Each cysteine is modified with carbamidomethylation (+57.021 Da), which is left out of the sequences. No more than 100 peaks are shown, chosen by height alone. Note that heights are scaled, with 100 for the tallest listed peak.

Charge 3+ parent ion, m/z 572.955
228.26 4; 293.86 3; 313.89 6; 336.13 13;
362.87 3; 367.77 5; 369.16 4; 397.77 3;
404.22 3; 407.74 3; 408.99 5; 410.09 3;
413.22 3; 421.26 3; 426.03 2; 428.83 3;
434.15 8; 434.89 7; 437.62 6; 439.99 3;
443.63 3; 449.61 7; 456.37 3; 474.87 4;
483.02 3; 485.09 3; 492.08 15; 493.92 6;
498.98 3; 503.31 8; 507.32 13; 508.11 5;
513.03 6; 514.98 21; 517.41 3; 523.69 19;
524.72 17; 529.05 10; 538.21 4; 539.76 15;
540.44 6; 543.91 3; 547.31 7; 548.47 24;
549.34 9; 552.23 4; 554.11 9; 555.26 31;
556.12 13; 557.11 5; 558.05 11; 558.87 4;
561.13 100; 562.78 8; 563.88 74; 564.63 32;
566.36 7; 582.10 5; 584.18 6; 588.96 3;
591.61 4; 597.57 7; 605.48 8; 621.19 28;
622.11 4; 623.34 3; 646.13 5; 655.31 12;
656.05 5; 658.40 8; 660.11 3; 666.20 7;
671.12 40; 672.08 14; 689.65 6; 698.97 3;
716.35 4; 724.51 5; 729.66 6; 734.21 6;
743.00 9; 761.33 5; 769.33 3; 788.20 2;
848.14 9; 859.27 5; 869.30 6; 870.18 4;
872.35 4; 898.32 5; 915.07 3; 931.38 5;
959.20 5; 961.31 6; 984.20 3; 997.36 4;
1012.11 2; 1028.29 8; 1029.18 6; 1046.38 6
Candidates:
  RPDSQSPTNLNVSSSK | high
Modifications: none
Bonds covered: 8 of 15
From protein: Uncharacterized protein (KP509_14G086200, A0A8T2TF40)
Residues: 132-147
Protein's organism: Ceratopteris richardii
Order taken from the database: R1-D3, S4-Q5, P7-T8, S13-K16
Fragment assignments:
y5: 507.32
y6: 621.19
y7: 734.21
y8: 848.14
y10: 1046.38
y10++: 523.69
b3: 369.16
b5: 584.18
b6: 671.12
b6++: 336.13
b8: 869.30
b9++: 492.08
b10++: 548.47
b12++: 655.31
b10-H2O++: 539.76
y6 M+1: 622.11
b6 M+1: 672.08
b8 M+1: 870.18

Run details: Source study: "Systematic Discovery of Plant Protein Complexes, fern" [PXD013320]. Sample: Ceratopteris richardii. Proteolysis: trypsin. Measurements were performed with Orbitrap Fusion as the instrument. Fragments were measured at unit resolution, so match them within 0.5 m/z.